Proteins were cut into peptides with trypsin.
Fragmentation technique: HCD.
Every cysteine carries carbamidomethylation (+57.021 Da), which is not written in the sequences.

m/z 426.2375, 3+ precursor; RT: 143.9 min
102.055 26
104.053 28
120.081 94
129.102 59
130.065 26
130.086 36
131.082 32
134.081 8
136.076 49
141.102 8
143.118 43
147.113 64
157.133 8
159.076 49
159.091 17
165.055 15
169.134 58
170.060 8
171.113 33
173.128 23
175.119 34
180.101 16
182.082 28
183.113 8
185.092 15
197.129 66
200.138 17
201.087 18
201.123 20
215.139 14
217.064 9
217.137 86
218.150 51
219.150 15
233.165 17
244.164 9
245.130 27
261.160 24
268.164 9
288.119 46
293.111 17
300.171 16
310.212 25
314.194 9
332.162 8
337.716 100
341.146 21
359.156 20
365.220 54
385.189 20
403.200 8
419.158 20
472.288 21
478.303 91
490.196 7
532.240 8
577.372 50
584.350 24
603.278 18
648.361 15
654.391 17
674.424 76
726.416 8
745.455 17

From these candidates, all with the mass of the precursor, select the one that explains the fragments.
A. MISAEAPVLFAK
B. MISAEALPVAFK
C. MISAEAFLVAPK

A
b and y ions matched in the spectrum: 14 for A, 11 for B and 10 for C.

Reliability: near certain, 99%
Peaks accounted for: 337.716 y6 2+; 120.081 Imm-F; 478.303 y4; 217.137 a2; 674.424 y6; 197.129 internal PV; 147.113 y1; 129.102 y1-H2O; 169.134 internal PV-CO; 365.220 y3; 218.150 y2; 577.372 y5; 159.076 internal SA; 288.119 internal SAE; 130.086 y1-NH3; 131.082 internal SA-CO; 104.053 Imm-M; 245.130 b2; 102.055 Imm-E; 310.212 internal PVL; 261.160 internal LF; 201.123 y2-NH3; 385.189 b4-H2O; 359.156 internal SAEA; 603.278 b6; 201.087 internal AE; 233.165 internal LF-CO; 200.138 y2-H2O; 745.455 y7; 268.164 internal APV; 403.200 b4; 183.113 y3 2+; 332.162 b3; 532.240 b5